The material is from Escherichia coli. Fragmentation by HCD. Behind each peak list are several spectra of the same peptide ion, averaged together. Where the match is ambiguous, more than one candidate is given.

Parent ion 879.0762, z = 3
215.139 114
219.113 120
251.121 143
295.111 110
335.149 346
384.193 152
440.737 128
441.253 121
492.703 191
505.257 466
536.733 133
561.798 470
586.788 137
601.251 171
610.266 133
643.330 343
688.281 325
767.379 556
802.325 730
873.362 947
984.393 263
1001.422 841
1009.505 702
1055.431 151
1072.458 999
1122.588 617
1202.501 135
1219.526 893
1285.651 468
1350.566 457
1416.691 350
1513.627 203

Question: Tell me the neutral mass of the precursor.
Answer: It is 2634.207 Da, since (m/z − 1.00728) × 3 gives that value.

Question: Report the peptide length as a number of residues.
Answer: The peptide is 22 residues long.

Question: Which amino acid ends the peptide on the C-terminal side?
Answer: That is arginine (R).

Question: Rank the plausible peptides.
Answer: LGRNPNDIELYMFAQANSEHC[+57.0215]R
Posterior probability: 99%
Other candidates: n/a

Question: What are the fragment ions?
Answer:
- 335.149: y2
- 601.251: y4
- 688.281: y5
- 802.325: y6
- 873.362: y7
- 1001.422: y8
- 1072.458: y9
- 536.733: y9^2+
- 1219.526: y10
- 610.266: y10^2+
- 1350.566: y11
- 1513.627: y12
- 441.253: b4
- 767.379: b7
- 384.193: b7^2+
- 440.737: b8^2+
- 1009.505: b9
- 505.257: b9^2+
- 1122.588: b10
- 561.798: b10^2+
- 1285.651: b11
- 643.330: b11^2+
- 1416.691: b12
- 984.393: y8-NH3
- 492.703: y8-NH3^2+
- 1055.431: y9-NH3
- 1202.501: y10-NH3
- 219.113: internal FA
- 295.111: internal YM

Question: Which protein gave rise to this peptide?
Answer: Phosphoribosylformylglycinamidine synthase (purL, P15254), residues 197 to 218.

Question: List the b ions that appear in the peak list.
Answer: b4, b7, b8, b9, b10, b11 and b12.